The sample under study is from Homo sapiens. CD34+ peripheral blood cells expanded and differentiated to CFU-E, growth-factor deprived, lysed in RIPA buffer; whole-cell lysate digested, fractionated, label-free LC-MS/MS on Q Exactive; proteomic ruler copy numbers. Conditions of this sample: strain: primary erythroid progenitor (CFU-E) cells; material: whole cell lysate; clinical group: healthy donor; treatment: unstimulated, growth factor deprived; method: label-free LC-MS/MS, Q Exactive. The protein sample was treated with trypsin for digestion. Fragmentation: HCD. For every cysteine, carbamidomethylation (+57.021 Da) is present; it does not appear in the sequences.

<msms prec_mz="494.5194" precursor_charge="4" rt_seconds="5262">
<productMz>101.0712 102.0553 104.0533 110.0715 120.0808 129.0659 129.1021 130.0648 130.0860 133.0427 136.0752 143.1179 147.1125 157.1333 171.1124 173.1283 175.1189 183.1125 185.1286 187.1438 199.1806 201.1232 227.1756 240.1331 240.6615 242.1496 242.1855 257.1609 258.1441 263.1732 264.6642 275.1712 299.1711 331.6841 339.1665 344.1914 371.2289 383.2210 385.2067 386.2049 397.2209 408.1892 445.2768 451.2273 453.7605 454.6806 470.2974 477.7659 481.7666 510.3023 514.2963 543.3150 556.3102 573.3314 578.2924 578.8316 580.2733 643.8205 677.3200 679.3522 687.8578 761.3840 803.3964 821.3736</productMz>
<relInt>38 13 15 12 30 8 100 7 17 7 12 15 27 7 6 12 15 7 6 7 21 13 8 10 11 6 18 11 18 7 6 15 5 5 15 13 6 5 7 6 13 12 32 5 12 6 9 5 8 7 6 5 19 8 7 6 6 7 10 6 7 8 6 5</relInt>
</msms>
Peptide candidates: {"LKEVMDSLKQETQGLQK": "99%"}
Monoisotopic mass: 1974.0456 Da
Bond coverage: 9 of 16
Observed mass: 1974.048 Da
Stretches of unproven order: L1-K2, D6-S7, L8-T12, G14-L15
Ions assigned: {"imm(Q)": 101.0712, "imm(E)": 102.0553, "imm(M)": 104.0533, "y1-H2O": 129.1021, "y1-NH3": 130.0860, "y1": 147.1125, "b2": 242.1855, "y2-H2O": 257.1609, "y2-NH3": 258.1441, "y2": 275.1712, "int(QGL)": 299.1711, "b3": 371.2289, "int(KQE)": 386.2049, "y4": 445.2768, "b4": 470.2974, "y5-NH3": 556.3102, "y5": 573.3314, "y12-NH3++": 679.3522, "y12++": 687.8578, "b7": 803.3964}